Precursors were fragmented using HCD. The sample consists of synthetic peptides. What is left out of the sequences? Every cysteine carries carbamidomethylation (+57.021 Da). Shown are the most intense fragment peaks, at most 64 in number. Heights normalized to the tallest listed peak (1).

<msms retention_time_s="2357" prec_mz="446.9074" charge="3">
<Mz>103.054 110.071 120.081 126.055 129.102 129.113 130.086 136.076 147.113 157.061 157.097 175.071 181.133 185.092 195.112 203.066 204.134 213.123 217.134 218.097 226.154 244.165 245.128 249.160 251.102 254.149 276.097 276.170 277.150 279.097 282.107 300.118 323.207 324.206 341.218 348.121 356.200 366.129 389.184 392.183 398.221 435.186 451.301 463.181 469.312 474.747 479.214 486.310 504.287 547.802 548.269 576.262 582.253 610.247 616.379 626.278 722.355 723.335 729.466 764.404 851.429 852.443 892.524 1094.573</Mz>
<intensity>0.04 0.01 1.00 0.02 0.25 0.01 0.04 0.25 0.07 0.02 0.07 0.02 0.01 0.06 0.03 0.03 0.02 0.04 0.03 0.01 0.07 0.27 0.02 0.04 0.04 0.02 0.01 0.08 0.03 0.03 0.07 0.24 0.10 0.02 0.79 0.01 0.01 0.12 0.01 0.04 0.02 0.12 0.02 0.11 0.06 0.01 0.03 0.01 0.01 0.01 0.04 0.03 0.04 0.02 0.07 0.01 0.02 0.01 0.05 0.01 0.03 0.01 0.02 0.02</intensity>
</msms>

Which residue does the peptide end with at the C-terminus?
K, lysine.

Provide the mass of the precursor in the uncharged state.
Result 1337.700 Da; calc: (m/z − 1.00728) × 3.

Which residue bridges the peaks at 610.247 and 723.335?
The interval measures 113.088 and matches leucine or isoleucine (L/I), residue mass 113.084.

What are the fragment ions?
147.113 [y1]; 244.165 [y2]; 341.218 [y3]; 469.312 [y4]; 616.379 [y5]; 729.466 [y6]; 892.524 [y7]; 504.287 [y8²⁺]; 1094.573 [y9]; 547.802 [y9²⁺]; 245.128 [b2]; 610.247 [b5]; 723.335 [b6]; 548.269 [b9²⁺]; 129.102 [y1-H2O]; 130.086 [y1-NH3]; 226.154 [y2-H2O]; 323.207 [y3-H2O]; 451.301 [y4-H2O]; 217.134 [a2]; 582.253 [a5]; 157.097 [int PS-CO]; 175.071 [int SD-CO]; 185.092 [int PS]; 195.112 [int PP]; 203.066 [int SD]; 251.102 [int DY-CO]; 276.170 [int FK]; 279.097 [int DY]; 282.107 [int PSD-H2O]; 300.118 [int PSD]; 348.121 [int SDY-H2O]; 366.129 [int SDY]; 392.183 [int DYL]; 463.181 [int PSDY]; 479.214 [int SDYL]; 486.310 [int LFKP]; 576.262 [int PSDYL]; 120.081 [imm F]; 136.076 [imm Y]

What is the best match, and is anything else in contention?
1) FPSDYLFKPPK - 0.99

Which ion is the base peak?
It is imm F at m/z 120.081: the immonium ion of phenylalanine.

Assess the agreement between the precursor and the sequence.
The calculated m/z is 446.9079, so the error is -1.2 ppm.

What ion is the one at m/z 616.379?
Peak m/z 616.379 -> y5: the last 5 residues (FKPPK), charge 1+.